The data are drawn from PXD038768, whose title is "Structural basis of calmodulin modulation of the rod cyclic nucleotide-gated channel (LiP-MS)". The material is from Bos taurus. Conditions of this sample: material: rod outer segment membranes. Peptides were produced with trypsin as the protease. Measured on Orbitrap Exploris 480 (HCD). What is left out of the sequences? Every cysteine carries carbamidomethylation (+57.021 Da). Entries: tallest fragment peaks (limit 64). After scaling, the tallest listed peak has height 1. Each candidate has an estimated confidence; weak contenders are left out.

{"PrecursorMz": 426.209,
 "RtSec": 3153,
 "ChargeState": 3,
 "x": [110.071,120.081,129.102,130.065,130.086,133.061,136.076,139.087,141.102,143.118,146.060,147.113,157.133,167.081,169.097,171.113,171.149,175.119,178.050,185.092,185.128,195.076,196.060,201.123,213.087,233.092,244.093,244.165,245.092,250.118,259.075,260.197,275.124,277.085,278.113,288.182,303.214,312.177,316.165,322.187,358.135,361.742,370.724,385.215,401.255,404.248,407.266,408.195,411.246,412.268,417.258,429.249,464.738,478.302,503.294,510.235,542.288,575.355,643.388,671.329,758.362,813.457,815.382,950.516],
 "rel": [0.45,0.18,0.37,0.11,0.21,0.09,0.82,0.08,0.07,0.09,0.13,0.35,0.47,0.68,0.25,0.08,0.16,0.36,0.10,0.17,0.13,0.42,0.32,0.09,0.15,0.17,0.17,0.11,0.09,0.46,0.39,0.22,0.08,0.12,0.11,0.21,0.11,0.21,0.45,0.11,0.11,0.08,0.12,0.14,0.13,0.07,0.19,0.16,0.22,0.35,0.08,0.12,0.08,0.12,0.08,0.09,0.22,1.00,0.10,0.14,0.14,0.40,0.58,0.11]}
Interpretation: NYALGSEMVHR
Probability correct: 0.99
Modifications: none
Formula: C54H85N17O17S
Monoisotopic mass: 1275.6030 Da
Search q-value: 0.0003
Organism: Bos taurus
Peptide ends: one end was not made by the enzyme
Stretches of unproven order: N1-Y2
Peaks accounted for:
136.08  imm(Y)
815.38  y7
250.12  a2
110.07  imm(H)
175.12  y1
411.25  y3
542.29  y4
312.18  y2
408.20  y7 2+
758.36  y6
671.33  y5
278.11  b2
464.74  y8 2+